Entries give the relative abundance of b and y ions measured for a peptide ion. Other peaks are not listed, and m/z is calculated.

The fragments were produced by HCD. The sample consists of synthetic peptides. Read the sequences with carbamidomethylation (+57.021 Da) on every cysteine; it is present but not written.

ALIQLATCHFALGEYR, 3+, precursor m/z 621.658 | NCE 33
	(175.119 35.3%) (y1)
	(185.128 98.1%) (b2)
	(298.213 21.8%) (b3)
	(338.182 72.8%) (y2)
	(426.271 16.3%) (b4)
	(496.751 38.8%) (y8²⁺)
	(524.246 53.0%) (y4)
	(576.766 25.0%) (y9²⁺)
	(627.290 50.0%) (y10²⁺)
	(637.330 46.3%) (y5)
	(662.809 77.4%) (y11²⁺)
	(708.367 100.0%) (y6)
	(719.351 86.6%) (y12²⁺)
	(783.380 29.0%) (y13²⁺)
	(839.922 27.2%) (y14²⁺)
	(855.436 95.9%) (y7)
	(992.495 64.7%) (y8)
	(1152.526 31.2%) (y9)
	(1253.573 28.0%) (y10)
	(1324.610 30.9%) (y11)
	(1437.694 9.4%) (y12)

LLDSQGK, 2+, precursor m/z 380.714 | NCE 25
	(147.113 7.6%) (y1)
	(204.134 8.0%) (y2)
	(227.175 30.0%) (b2)
	(332.193 2.2%) (y3)
	(419.225 12.4%) (y4)
	(534.252 100.0%) (y5)
	(647.336 57.0%) (y6)

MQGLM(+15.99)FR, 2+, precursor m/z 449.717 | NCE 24
	(175.119 2.3%) (y1)
	(260.106 32.5%) (b2)
	(291.657 0.6%) (y4²⁺)
	(317.128 4.0%) (b3)
	(320.168 0.4%) (y5²⁺)
	(322.187 6.1%) (y2)
	(384.197 10.4%) (y6²⁺)
	(430.212 0.7%) (b4)
	(469.223 6.4%) (y3)
	(577.247 0.3%) (b5)
	(582.307 4.2%) (y4)
	(639.328 100.0%) (y5)
	(767.387 18.6%) (y6)

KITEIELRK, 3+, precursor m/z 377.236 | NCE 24
	(147.113 7.1%) (y1)
	(152.111 0.3%) (y2²⁺)
	(208.653 26.4%) (y3²⁺)
	(236.642 1.0%) (b4²⁺)
	(242.186 4.5%) (b2)
	(273.174 9.7%) (y4²⁺)
	(293.184 0.2%) (b5²⁺)
	(303.214 9.7%) (y2)
	(329.716 44.9%) (y5²⁺)
	(343.234 5.0%) (b3)
	(357.705 0.6%) (b6²⁺)
	(394.237 9.5%) (y6²⁺)
	(414.247 0.3%) (b7²⁺)
	(416.298 58.1%) (y3)
	(444.761 100.0%) (y7²⁺)
	(472.277 36.4%) (b4)
	(492.298 11.3%) (b8²⁺)
	(501.303 93.9%) (y8²⁺)
	(545.341 63.7%) (y4)
	(585.361 10.5%) (b5)
	(658.425 17.1%) (y5)
	(714.403 2.6%) (b6)
	(787.467 9.2%) (y6)
	(827.487 0.3%) (b7)
	(888.515 6.5%) (y7)

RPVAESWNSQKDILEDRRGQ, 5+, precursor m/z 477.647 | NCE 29
	(147.076 5.9%) (y1)
	(212.637 1.9%) (b4²⁺)
	(254.161 64.2%) (b2)
	(258.654 22.9%) (y4²⁺)
	(277.158 4.1%) (b5²⁺)
	(316.167 18.1%) (y5²⁺)
	(320.674 2.7%) (b6²⁺)
	(353.230 100.0%) (b3)
	(360.199 1.2%) (y3)
	(424.267 77.1%) (b4)
	(437.230 8.0%) (y7²⁺)
	(453.244 1.3%) (y11³⁺)
	(482.255 15.3%) (y12³⁺)
	(493.773 34.8%) (y8²⁺)
	(516.300 7.2%) (y4)
	(520.269 39.9%) (y13³⁺)
	(551.286 25.7%) (y9²⁺)
	(553.309 26.6%) (b5)
	(582.296 34.0%) (y14³⁺)
	(611.306 80.4%) (y15³⁺)
	(615.333 19.7%) (y10²⁺)
	(631.327 3.1%) (y5)
	(640.341 8.2%) (b6)
	(654.321 21.1%) (y16³⁺)
	(678.000 9.1%) (y17³⁺)
	(679.363 12.5%) (y11²⁺)
	(722.879 45.2%) (y12²⁺)
	(779.900 64.9%) (y13²⁺)
	(872.940 6.9%) (y14²⁺)
	(916.456 4.8%) (y15²⁺)

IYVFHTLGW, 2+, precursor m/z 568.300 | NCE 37
	(205.097 62.3%) (y1)
	(262.119 83.3%) (y2)
	(277.155 100.0%) (b2)
	(375.203 2.5%) (y3)
	(376.223 15.7%) (b3)
	(476.250 9.7%) (y4)
	(523.292 1.8%) (b4)
	(613.309 70.9%) (y5)
	(660.350 12.6%) (b5)
	(760.378 33.1%) (y6)
	(761.398 37.0%) (b6)
	(859.446 31.0%) (y7)
	(874.482 2.2%) (b7)
	(931.504 3.7%) (b8)
	(1022.509 21.0%) (y8)

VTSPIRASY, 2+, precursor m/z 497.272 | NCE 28
	(182.081 45.8%) (y1)
	(201.123 33.6%) (b2)
	(269.113 21.3%) (y2)
	(353.698 40.2%) (y6²⁺)
	(397.214 23.4%) (y7²⁺)
	(496.251 7.1%) (y4)
	(609.336 11.3%) (y5)
	(706.388 57.0%) (y6)
	(793.420 100.0%) (y7)
	(894.468 27.8%) (y8)

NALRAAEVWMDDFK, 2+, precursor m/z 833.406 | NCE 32
	(147.113 38.7%) (y1)
	(186.087 5.3%) (b2)
	(294.181 76.5%) (y2)
	(409.208 22.6%) (y3)
	(506.272 4.4%) (b9²⁺)
	(524.235 13.2%) (y4)
	(571.792 3.2%) (b10²⁺)
	(655.276 14.9%) (y5)
	(726.389 32.1%) (b7)
	(776.385 3.8%) (y13²⁺)
	(825.458 54.1%) (b8)
	(841.355 11.1%) (y6)
	(940.423 5.5%) (y7)
	(1011.537 36.8%) (b9)
	(1069.466 4.3%) (y8)
	(1140.503 3.6%) (y9)
	(1142.578 17.2%) (b10)
	(1211.540 5.3%) (y10)
	(1257.604 28.8%) (b11)
	(1372.631 100.0%) (b12)
	(1519.700 12.3%) (b13)

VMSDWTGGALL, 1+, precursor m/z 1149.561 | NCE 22
	(430.266 1.5%) (y5)
	(433.175 1.8%) (b4)
	(531.314 18.8%) (y6)
	(619.254 7.4%) (b5)
	(717.393 9.2%) (y7)
	(720.302 19.9%) (b6)
	(777.324 10.5%) (b7)
	(834.345 13.3%) (b8)
	(905.382 96.4%) (b9)
	(1018.466 100.0%) (b10)
	(1050.492 1.1%) (y10)

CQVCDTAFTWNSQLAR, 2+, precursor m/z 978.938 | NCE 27
	(175.119 11.3%) (y1)
	(289.096 95.9%) (b2)
	(388.165 68.2%) (b3)
	(574.331 16.4%) (y5)
	(688.374 40.8%) (y6)
	(835.307 13.5%) (b7)
	(874.453 52.5%) (y7)
	(975.501 90.5%) (y8)
	(1122.569 76.9%) (y9)
	(1193.606 47.9%) (y10)
	(1294.654 46.6%) (y11)
	(1409.681 35.1%) (y12)
	(1569.711 100.0%) (y13)
	(1668.780 54.2%) (y14)

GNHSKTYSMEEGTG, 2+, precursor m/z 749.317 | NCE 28
	(177.087 89.5%) (y2)
	(234.108 39.3%) (y3)
	(309.131 84.9%) (b3)
	(363.151 31.9%) (y4)
	(396.163 54.6%) (b4)
	(492.194 17.4%) (y5)
	(503.724 15.6%) (b9²⁺)
	(524.258 26.5%) (b5)
	(568.245 72.4%) (b10²⁺)
	(623.234 10.3%) (y6)
	(625.305 38.1%) (b6)
	(632.767 99.3%) (b11²⁺)
	(661.278 100.0%) (b12²⁺)
	(663.785 24.8%) (y12²⁺)
	(710.266 12.0%) (y7)
	(711.801 57.1%) (b13²⁺)
	(788.369 44.2%) (b7)
	(875.401 36.9%) (b8)
	(1006.441 76.6%) (b9)
	(1102.472 17.8%) (y10)
	(1135.484 84.0%) (b10)
	(1189.504 38.5%) (y11)
	(1264.526 42.1%) (b11)
	(1321.548 33.9%) (b12)

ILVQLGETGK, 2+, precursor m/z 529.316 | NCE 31
	(147.113 1.6%) (y1)
	(204.134 5.2%) (y2)
	(227.175 69.7%) (b2)
	(305.182 14.3%) (y3)
	(326.244 6.0%) (b3)
	(366.698 2.9%) (y7²⁺)
	(416.232 6.9%) (y8²⁺)
	(434.225 3.5%) (y4)
	(454.302 4.3%) (b4)
	(472.774 1.4%) (y9²⁺)
	(491.246 33.0%) (y5)
	(567.386 1.2%) (b5)
	(604.330 44.7%) (y6)
	(732.389 41.6%) (y7)
	(831.457 100.0%) (y8)
	(944.541 20.7%) (y9)